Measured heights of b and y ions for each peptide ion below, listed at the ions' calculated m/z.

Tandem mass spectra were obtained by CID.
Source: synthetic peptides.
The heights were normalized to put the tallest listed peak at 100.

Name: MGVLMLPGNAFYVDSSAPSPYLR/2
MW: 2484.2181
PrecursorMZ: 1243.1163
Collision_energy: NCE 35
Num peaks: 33
401.222 2 b4
532.262 8 b5
548.319 5 y4
635.351 1 y5
645.346 17 b6
732.404 37 y6
799.420 1 b8
803.441 12 y7
890.473 7 y8
913.463 3 b9
920.947 21 y17^2
977.505 40 y9
984.501 4 b10
1043.009 4 y19^2
1092.532 24 y10
1131.569 4 b11
1149.085 2 y21^2
1177.596 1 y22^2
1191.600 16 y11
1294.632 4 b12
1354.664 18 y12
1393.701 5 b13
1501.732 14 y13
1508.728 4 b14
1572.769 8 y14
1595.760 1 b15
1682.792 2 b16
1686.812 3 y15
1743.834 4 y16
1753.829 9 b17
1840.886 100 y17
1937.914 2 b19
1953.970 9 y18

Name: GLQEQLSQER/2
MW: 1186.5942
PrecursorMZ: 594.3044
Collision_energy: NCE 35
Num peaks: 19
171.113 1 b2
175.119 4 y1
299.171 10 b3
304.162 38 y2
428.214 15 b4
432.220 37 y3
445.222 1 y7^2
509.252 64 y8^2
519.252 100 y4
556.273 21 b5
565.794 1 y9^2
632.336 44 y5
669.357 62 b6
756.389 27 b7
760.395 28 y6
884.447 33 b8
889.437 41 y7
1013.490 15 b9
1017.496 6 y8

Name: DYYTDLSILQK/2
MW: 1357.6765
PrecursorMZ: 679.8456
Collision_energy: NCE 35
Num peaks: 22
275.171 13 y2
279.098 30 b2
351.231 2 y6^2
388.255 44 y3
408.745 2 y7^2
442.161 32 b3
459.269 6 y8^2
501.340 51 y4
540.800 55 y9^2
543.209 29 b4
588.372 100 y5
622.332 42 y10^2
658.235 40 b5
701.456 43 y6
771.320 50 b6
816.483 60 y7
858.352 33 b7
917.530 100 y8
971.436 12 b8
1080.594 62 y9
1084.520 21 b9
1212.578 17 b10

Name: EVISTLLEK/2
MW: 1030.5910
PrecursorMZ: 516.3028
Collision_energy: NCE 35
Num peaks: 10
229.118 8 b2
276.155 12 y2
342.202 3 b3
389.239 18 y3
402.247 44 y7^2
451.781 2 y8^2
502.324 27 y4
603.371 32 y5
690.403 100 y6
803.487 29 y7